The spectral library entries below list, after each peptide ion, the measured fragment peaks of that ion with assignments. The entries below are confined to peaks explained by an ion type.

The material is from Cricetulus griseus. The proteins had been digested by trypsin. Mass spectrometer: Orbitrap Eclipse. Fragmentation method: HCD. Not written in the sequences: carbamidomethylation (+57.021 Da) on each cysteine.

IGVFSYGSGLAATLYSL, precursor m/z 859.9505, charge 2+
171.113	139	b_2
201.124	169	y_2-H2O
215.138	160	TL internal
219.133	999	y_2
223.107	242	SY-CO internal
251.103	469	SY internal
270.182	203	b_3
364.188	158	y_3-H2O
382.197	324	y_3
417.250	178	b_4
667.342	143	b_6
850.423	99	b_9-H2O
868.425	170	b_9
963.492	145	b_10-H2O
981.496	319	b_10
1034.531	161	b_11-H2O
1052.540	240	b_11
1123.579	278	b_12
1206.621	681	b_13-H2O
1224.611	192	b_13
1319.692	115	b_14-H2O
P(correct): 99%

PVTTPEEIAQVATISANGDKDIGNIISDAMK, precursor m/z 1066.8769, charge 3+
280.165	345	b_3-H2O
298.176	850	b_3
349.189	298	y_3
356.144	292	PEE internal
381.213	957	b_4-H2O
399.223	991	b_4
469.231	152	PEEI internal
551.252	343	y_5
664.330	250	y_6
668.328	160	PEEIAQ internal
754.366	171	b_7
867.441	237	b_8
948.487	259	y_9
1017.514	171	y_20++
1018.009	397	y_20++ iso1
1061.212	415	p-NH3+++
1061.546	999	y_10
1166.604	373	y_23++
1176.596	178	y_11
1392.201	306	y_27-NH3++
1400.723	795	y_27++
1476.727	192	y_14
1501.753	231	y_29++
1661.790	148	y_16
1748.871	285	y_17
P(correct): 99%